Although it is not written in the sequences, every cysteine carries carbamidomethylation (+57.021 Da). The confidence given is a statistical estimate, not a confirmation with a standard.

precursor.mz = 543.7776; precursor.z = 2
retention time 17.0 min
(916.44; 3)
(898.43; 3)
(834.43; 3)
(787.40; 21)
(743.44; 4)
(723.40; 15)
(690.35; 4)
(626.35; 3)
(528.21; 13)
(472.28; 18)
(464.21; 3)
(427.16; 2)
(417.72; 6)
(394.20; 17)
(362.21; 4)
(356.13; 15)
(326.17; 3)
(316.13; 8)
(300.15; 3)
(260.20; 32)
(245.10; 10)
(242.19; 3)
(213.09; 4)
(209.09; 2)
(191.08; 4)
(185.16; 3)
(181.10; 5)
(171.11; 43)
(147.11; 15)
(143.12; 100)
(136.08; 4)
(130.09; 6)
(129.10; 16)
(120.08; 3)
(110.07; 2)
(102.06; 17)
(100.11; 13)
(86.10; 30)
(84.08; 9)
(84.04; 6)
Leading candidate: GIEPM(ox)APDLK
ID confidence: confident
Not ruled out: n/a
Modified residues: oxidation on M5 | Theoretical neutral mass: 1085.5427 Da | Precursor mass error: -1.9 ppm | Intensity explained: 85% | Bonds covered: 6 of 9 | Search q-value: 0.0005 | Protein's organism: Acetomicrobium mobile | Neutral mass: 1085.541 Da | Order not shown by the fragments: G1-I2, M5-A6, P7-D8
Labelled peaks:
- 147.11: y1+
- 260.20: y2+
- 472.28: y4+
- 690.35: y6+
- 787.40: y7+
- 394.20: y7++
- 916.44: y8+
- 171.11: b2+
- 300.15: b3+
- 129.10: y1-H2O+
- 130.09: y1-NH3+
- 242.19: y2-H2O+
- 626.35: y6-CH4SO+
- 723.40: y7-CH4SO+
- 362.21: y7-CH4SO++
- 898.43: y8-H2O+
- 143.12: a2+
- 213.09: int(PD)
- 245.10: int(PM(ox))
- 316.13: int(PM(ox)A)
- 326.17: int(PDL)
- 528.21: int(PM(ox)APD)
- 84.04: imm(E-H2O)
- 84.08: imm(K-NH3)
- 86.10: imm(L/I)
- 102.06: imm(E)

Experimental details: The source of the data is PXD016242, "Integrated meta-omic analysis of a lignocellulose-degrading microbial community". Sample details: organism: SEM1b microbial consortium (Ruminiclostridium thermocellum, Coprothermobacter proteolyticus, Methanothermobacter thermautotrophicus and others); material: cells from culture; medium: spruce cellulose medium; time: 13 h. The proteins underwent trypsin digestion. MS2 spectra: HCD, acquired on Q Exactive.